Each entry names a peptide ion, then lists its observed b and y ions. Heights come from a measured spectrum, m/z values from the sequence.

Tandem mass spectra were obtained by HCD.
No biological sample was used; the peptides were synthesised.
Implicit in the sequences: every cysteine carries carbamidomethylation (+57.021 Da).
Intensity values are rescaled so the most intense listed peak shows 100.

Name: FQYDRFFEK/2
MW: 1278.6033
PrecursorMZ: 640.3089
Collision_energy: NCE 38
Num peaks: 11
147.113 35 y1
276.134 24 b2
423.224 9 y3
570.292 5 y4
710.326 19 b5
726.393 24 y5
841.420 20 y6
857.394 12 b6
1004.484 100 y7
1132.542 16 y8
1133.505 20 b8

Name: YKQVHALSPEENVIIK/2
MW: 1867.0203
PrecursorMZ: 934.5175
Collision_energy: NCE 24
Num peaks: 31
147.113 7 y1
260.197 24 y2
292.166 8 b2
373.281 20 y3
420.224 18 b3
472.349 3 y4
519.293 34 b4
586.392 10 y5
656.352 47 b5
675.375 13 y12++
698.846 23 b12++
715.435 6 y6
724.909 7 y13++
727.389 46 b6
748.381 67 b13++
788.938 41 y14++
804.923 85 b14++
840.473 62 b7
852.986 9 y15++
861.465 100 b15++
927.505 44 b8
941.530 56 y8
1028.562 60 y9
1141.646 43 y10
1153.600 5 b10
1212.683 43 y11
1282.643 4 b11
1349.742 44 y12
1448.811 11 y13
1608.838 11 b14
1721.922 3 b15

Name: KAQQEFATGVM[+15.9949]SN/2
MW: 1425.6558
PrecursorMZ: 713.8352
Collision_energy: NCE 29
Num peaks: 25
133.061 25 y1
200.139 6 b2
220.093 100 y2
328.198 12 b3
366.687 1 b6++
367.128 100 y3
402.206 4 b7++
452.730 3 b8++
456.257 8 b4
466.197 7 y4
481.241 12 b9++
523.218 10 y5
530.775 18 b10++
585.299 21 b5
604.292 18 b11++
624.266 23 y6
647.808 3 b12++
695.303 12 y7
732.367 27 b6
803.405 41 b7
842.371 4 y8
904.452 35 b8
961.474 50 b9
1060.542 78 b10
1207.578 21 b11

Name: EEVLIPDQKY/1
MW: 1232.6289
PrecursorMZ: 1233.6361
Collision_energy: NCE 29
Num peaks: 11
259.092 7 b2
310.176 6 y2
358.161 33 b3
438.235 13 y3
471.245 28 b4
553.262 3 y4
584.329 6 b5
650.314 100 y5
763.398 8 y6
876.483 2 y7
975.551 1 y8

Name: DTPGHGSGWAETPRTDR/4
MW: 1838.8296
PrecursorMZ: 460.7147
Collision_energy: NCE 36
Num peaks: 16
175.119 36 y1
217.082 17 b2
322.677 5 y5++
373.201 21 y6++
391.194 3 y3
437.723 13 y7++
473.241 48 y8++
490.568 35 y13+++
509.575 8 y14+++
541.926 10 y15+++
566.281 7 y9++
594.791 16 y10++
638.307 22 y11++
666.818 100 y12++
735.348 6 y13++
763.858 8 y14++

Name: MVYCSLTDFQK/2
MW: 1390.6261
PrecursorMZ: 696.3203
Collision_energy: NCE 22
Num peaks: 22
147.113 7 y1
231.116 57 b2
275.171 4 y2
394.180 16 b3
422.240 7 y3
499.734 5 y8++
537.267 10 y4
554.210 7 b4
581.266 100 y9++
630.800 7 y10++
638.314 21 y5
641.242 2 b5
751.398 12 y6
754.326 5 b6
838.430 46 y7
855.374 2 b7
970.401 2 b8
998.461 46 y8
1117.469 2 b9
1161.525 96 y9
1245.528 4 b10
1260.593 7 y10

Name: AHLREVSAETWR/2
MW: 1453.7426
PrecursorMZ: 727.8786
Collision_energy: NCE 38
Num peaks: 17
175.119 100 y1
209.103 74 b2
322.187 19 b3
361.198 7 y2
462.246 23 y3
497.259 6 b9++
591.289 7 y4
607.331 6 b5
623.831 7 y10++
662.326 8 y5
749.358 15 y6
848.426 16 y7
864.469 11 b8
977.469 22 y8
993.511 30 b9
1094.559 9 b10
1280.638 6 b11

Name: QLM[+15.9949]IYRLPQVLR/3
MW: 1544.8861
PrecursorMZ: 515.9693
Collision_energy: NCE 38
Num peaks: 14
175.119 42 y1
242.150 4 b2
288.203 7 y2
306.695 10 y5++
387.271 13 y3
389.185 1 b3
441.288 24 y7++
515.330 15 y4
522.819 100 y8++
579.361 96 y9++
612.383 75 y5
652.879 24 y10++
709.421 4 y11++
725.467 21 y6

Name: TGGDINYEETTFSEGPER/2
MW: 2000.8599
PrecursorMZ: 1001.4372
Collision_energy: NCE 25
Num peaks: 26
159.076 5 b2
175.119 7 y1
216.098 5 b3
331.125 61 b4
401.214 12 y3
444.209 29 b5
458.236 45 y4
558.252 18 b6
587.278 15 y5
674.310 58 y6
721.315 25 b7
779.836 2 y13++
821.379 35 y7
836.378 4 y14++
850.358 15 b8
922.427 45 y8
979.400 12 b9
1023.474 63 y9
1080.448 6 b10
1152.517 64 y10
1281.559 100 y11
1328.564 6 b12
1444.623 71 y12
1544.639 4 b14
1558.666 88 y13
1671.750 9 y14

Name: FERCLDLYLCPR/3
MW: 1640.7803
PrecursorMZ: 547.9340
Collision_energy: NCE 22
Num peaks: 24
175.119 1 y1
216.605 3 y3++
272.172 12 y2
273.147 14 y4++
277.118 3 b2
353.671 3 b5++
354.679 20 y5++
411.184 33 b6++
432.202 48 y3
467.726 27 b7++
468.734 2 y7++
545.286 100 y4
549.258 29 b8++
593.250 2 b4
605.800 7 b9++
683.342 8 y10++
706.334 4 b5
708.350 57 y5
747.863 3 y11++
821.361 32 b6
934.445 38 b7
936.461 6 y7
1097.508 16 b8
1210.593 2 b9

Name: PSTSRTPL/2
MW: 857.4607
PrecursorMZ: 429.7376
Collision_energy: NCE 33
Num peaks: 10
132.102 9 y1
185.092 12 b2
229.155 10 y2
315.664 2 b6++
330.202 2 y3
486.303 2 y4
573.336 12 y5
674.383 46 y6
727.373 4 b7
761.415 100 y7

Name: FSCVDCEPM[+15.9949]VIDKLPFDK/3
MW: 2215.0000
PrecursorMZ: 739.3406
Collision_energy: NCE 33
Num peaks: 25
147.113 13 y1
235.108 19 b2
262.140 22 y2
395.138 17 b3
409.208 9 y3
494.207 2 b4
506.261 100 y4
537.813 2 y9++
609.234 2 b5
611.331 3 y10++
619.345 17 y5
659.857 67 y11++
724.379 4 y12++
747.440 18 y6
804.394 11 y13++
861.907 25 y14++
898.307 5 b7
911.442 15 y15++
975.551 24 y8
991.457 3 y16++
1034.973 3 y17++
1035.454 5 b17++
1074.619 12 y9
1221.655 2 y10
1318.708 20 y11

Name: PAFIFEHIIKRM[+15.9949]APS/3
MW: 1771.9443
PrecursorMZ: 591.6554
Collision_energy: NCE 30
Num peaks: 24
106.050 8 y1
169.097 63 b2
203.103 52 y2
274.140 2 y3
316.166 25 b3
409.731 3 y7++
421.713 18 b7++
429.250 5 b4
466.273 6 y8++
478.255 6 b8++
534.803 18 y9++
577.276 8 y5
599.324 9 y10++
672.858 40 y11++
705.361 20 b6
729.400 40 y12++
750.413 3 b12++
785.932 6 b13++
802.935 100 y13++
818.455 22 y7
838.453 74 y14++
842.420 6 b7
931.539 6 y8
1068.598 6 y9

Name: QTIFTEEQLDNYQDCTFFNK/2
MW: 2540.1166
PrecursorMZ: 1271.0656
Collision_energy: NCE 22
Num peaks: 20
261.156 50 y2
343.198 12 b3
408.224 50 y3
490.266 13 b4
555.293 39 y4
720.356 15 b6
816.371 14 y6
849.399 14 b7
931.398 35 y7
977.457 13 b8
1059.456 49 y8
1090.542 13 b9
1099.970 16 y17++
1156.512 12 y18++
1222.520 40 y9
1319.611 13 b11
1336.563 41 y10
1451.590 100 y11
1564.674 44 y12
1692.732 18 y13